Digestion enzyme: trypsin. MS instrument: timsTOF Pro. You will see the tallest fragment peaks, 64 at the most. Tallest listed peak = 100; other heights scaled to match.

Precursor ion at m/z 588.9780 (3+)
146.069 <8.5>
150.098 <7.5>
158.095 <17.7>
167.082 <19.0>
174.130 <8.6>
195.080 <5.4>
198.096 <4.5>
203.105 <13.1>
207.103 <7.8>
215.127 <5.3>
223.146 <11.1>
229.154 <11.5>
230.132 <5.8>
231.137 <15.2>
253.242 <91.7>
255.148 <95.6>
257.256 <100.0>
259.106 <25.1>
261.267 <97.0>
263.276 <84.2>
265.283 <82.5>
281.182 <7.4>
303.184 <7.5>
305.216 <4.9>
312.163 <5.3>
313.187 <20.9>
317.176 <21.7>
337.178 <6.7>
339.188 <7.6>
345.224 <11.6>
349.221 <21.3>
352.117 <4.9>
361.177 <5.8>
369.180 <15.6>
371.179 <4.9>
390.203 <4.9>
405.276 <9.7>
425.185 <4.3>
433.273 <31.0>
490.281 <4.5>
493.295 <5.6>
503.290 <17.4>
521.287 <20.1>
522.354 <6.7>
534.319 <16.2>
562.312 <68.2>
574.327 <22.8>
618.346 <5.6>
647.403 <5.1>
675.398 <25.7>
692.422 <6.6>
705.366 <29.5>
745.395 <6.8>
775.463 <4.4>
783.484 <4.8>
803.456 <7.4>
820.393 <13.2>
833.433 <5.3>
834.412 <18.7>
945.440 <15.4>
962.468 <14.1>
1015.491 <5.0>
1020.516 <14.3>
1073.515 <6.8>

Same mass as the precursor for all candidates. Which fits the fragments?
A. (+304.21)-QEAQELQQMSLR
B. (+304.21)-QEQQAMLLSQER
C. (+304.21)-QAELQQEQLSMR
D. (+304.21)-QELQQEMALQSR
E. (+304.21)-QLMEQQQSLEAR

D fits best. The b and y ion matches total 2 for A, 3 for B, 1 for C, 10 for D and 1 for E.

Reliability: 0.99
Fragment assignments: 158.095 (y1-NH3), 313.187 (internal ALQ), 390.203 (y3), 405.276 (a1), 433.273 (b1), 503.290 (y4), 534.319 (a2), 562.312 (b2), 574.327 (y5), 647.403 (a3), 675.398 (b3), 705.366 (y6), 775.463 (a4), 803.456 (b4), 834.412 (y7), 945.440 (y8-NH3), 962.468 (y8)